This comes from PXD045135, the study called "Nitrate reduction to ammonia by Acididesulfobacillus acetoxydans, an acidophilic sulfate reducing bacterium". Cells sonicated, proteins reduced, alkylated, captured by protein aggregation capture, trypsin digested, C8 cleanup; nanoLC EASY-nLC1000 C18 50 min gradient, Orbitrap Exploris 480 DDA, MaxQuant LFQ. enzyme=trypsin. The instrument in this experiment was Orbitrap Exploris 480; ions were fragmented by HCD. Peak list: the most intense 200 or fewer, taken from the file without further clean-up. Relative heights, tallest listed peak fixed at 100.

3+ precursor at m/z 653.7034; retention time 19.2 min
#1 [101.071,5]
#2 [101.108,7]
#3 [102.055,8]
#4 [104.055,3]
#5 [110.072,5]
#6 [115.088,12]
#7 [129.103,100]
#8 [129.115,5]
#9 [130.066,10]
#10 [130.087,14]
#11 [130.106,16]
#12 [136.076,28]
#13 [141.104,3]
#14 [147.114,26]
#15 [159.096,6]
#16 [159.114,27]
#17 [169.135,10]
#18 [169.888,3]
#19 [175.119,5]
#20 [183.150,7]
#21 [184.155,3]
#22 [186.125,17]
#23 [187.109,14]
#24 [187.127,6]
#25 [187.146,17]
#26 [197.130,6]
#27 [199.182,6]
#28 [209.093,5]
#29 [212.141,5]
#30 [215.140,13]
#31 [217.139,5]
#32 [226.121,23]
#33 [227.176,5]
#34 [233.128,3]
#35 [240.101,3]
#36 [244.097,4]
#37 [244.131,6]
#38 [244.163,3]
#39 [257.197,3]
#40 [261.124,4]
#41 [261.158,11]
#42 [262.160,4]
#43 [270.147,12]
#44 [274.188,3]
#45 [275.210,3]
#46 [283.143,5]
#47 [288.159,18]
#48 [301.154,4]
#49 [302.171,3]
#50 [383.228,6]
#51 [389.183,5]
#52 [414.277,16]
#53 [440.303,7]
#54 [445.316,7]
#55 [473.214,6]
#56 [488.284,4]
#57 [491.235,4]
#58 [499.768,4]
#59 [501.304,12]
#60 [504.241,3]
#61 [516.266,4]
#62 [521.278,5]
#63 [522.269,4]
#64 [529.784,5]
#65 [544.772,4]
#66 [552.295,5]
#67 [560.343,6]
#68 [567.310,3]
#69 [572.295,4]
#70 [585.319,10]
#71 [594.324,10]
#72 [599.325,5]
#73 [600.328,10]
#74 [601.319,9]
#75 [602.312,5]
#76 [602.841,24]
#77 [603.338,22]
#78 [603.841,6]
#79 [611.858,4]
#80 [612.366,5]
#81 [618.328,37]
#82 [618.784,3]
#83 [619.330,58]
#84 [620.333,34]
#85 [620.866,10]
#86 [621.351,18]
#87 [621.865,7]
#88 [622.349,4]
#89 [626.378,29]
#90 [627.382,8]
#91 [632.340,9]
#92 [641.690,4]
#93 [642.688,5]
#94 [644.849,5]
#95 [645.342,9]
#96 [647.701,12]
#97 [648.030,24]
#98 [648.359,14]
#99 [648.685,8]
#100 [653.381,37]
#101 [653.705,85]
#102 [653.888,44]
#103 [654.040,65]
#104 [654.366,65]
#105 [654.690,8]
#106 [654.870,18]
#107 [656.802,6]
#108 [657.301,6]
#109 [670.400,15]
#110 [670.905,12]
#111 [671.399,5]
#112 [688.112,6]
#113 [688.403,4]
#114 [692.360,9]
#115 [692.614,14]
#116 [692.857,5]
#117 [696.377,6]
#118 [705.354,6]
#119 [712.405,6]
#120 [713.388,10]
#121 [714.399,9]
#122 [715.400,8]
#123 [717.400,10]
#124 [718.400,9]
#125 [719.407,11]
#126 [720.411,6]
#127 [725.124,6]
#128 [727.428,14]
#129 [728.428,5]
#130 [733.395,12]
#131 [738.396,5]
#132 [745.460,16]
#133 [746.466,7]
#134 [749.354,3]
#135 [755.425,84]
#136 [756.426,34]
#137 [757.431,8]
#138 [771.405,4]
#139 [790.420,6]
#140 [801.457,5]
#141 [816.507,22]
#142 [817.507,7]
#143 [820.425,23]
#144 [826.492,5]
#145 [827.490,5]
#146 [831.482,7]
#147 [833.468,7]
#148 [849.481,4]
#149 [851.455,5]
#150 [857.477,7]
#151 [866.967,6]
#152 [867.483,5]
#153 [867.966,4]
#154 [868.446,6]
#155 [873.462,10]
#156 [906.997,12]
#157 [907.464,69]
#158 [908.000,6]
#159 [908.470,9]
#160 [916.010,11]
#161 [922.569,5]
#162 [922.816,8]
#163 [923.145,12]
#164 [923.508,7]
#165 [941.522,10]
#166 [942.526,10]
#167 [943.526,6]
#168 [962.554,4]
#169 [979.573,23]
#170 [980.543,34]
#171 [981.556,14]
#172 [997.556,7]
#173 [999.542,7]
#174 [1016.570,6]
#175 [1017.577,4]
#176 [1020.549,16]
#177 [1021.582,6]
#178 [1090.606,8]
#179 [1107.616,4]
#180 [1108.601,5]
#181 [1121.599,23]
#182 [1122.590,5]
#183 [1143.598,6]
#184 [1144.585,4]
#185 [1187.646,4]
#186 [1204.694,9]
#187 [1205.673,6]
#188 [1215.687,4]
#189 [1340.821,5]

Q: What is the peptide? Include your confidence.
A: RLLGWEPQYAGKDGLKK (almost certain)

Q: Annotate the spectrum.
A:
ion	m/z
immonium Q	101.071
immonium K	101.108
immonium E	102.055
y1-H2O	129.103
a1	129.115
y1-NH3	130.087
immonium Y	136.076
y1	147.114
immonium W	159.096
b4-NH3^2	212.141
y2-H2O	257.197
y2	275.210
int GKD	301.154
int PQY	389.183
b4	440.303
y4	445.316
y5	560.343
y11-NH3^2	594.324
y11^2	602.841
y11^2 iso1	603.338
y11^2 iso2	603.841
b5	626.378
b5 iso1	627.382
int PQYAGK	645.342
p-H2O^3	647.701
p-NH3^3	648.030
p-NH3^3 iso1	648.359
p^3	653.705
p^3 iso1	654.040
a6	727.428
a6 iso1	728.428
b6-NH3	738.396
y7	745.460
y7 iso1	746.466
b6	755.425
b6 iso1	756.426
b6 iso2	757.431
y8	816.507
y8 iso1	817.507
b16^2	906.997
y9	979.573
b8	980.543
y10-NH3	1090.606
y10	1107.616
b9	1143.598
y11-NH3	1187.646
Probably co-isolated: SVTLSSTMSPAVK, charge 2, m/z 654.35; its peaks: b2 187.109, b3 288.159, y5 501.304, y7 733.395, y8 820.425, y9 907.464, y10 1020.549, y11 1121.599